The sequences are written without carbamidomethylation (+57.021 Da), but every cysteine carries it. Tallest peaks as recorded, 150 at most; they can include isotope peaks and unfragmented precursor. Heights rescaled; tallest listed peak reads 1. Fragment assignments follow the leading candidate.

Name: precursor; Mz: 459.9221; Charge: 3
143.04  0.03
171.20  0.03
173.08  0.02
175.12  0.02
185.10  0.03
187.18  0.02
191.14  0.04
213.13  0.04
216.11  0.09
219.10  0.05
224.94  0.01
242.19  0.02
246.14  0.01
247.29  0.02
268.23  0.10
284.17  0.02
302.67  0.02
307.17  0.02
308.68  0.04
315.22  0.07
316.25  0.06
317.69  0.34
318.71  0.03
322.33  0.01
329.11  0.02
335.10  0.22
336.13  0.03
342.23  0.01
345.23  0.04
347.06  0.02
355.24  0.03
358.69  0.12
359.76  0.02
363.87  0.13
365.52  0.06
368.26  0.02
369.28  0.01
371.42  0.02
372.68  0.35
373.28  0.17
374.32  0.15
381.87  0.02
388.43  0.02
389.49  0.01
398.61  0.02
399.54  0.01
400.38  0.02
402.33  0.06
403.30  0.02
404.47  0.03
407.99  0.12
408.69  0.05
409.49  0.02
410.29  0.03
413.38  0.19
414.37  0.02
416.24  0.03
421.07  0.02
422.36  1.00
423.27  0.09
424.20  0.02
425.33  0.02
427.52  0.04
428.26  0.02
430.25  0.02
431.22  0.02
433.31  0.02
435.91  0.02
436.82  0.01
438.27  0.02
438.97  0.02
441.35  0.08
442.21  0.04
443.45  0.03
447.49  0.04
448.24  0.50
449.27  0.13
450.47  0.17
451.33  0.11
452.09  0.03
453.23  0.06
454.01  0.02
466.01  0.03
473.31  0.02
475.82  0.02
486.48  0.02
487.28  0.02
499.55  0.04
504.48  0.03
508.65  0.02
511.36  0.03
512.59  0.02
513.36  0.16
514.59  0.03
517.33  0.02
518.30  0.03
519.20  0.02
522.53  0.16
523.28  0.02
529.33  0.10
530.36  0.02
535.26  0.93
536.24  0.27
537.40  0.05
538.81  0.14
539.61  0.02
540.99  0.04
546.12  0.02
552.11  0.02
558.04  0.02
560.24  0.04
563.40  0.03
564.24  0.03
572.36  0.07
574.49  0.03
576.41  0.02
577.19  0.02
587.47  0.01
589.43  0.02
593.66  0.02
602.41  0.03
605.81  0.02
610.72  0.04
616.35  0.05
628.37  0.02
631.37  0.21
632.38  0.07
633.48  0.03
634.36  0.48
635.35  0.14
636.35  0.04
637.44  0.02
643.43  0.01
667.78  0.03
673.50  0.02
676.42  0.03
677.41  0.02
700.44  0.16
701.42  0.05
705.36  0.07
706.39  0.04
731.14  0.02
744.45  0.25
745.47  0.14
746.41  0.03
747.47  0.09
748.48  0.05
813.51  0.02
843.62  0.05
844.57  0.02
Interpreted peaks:
  175.12 y(1)
  335.10 y(2)
  448.24 y(3)
  535.26 y(4)
  268.23 y(4)(2+)
  634.36 y(5)
  317.69 y(5)(2+)
  747.47 y(6)
  216.11 b(2)
  560.24 b(6)
  631.37 b(7)
  744.45 b(8)
  372.68 b(8)(2+)
  422.36 b(9)(2+)
  616.35 y(5)-18
  363.87 b(8)-18(2+)
  413.38 b(9)-18(2+)
  513.36 b(11)-18(2+)
  522.53 b(11)(2+) or y(10)-18(2+)
  449.27 y(3) 13C
  536.24 y(4) 13C
  632.38 b(7) 13C
  635.35 y(5) 13C
  745.47 b(8) 13C
  748.48 y(6) 13C
Match: SKTATAAIVSLCR (0.99)
Formula: C57H104N18O19S
Explained intensity: 57%
Source protein: Peptidase M11 gametolysin domain-containing protein (CHLRE_03g144564v5, A8J363)
Species: Chlamydomonas reinhardtii
Observed mass: 1376.744 Da
Residues the ladder does not order: S1-K2, T3-A6

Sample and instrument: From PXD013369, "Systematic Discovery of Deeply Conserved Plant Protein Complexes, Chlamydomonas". Sample from Chlamydomonas reinhardtii. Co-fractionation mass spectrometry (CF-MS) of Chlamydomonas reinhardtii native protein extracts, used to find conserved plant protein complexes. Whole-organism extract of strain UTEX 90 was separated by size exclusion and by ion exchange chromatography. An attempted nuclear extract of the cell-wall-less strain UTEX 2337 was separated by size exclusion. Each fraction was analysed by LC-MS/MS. Recorded for this sample: run type: fraction series; strain: UTEX 2337 (cell wall-less); material: whole cells; extract: nuclear extract (CelLytic PN kit); method: size exclusion fractionation (BioSep-SEC-s4000), Orbitrap Fusion; fraction: 27. Protease used: trypsin. Expect fragment mass errors of up to 0.5 m/z.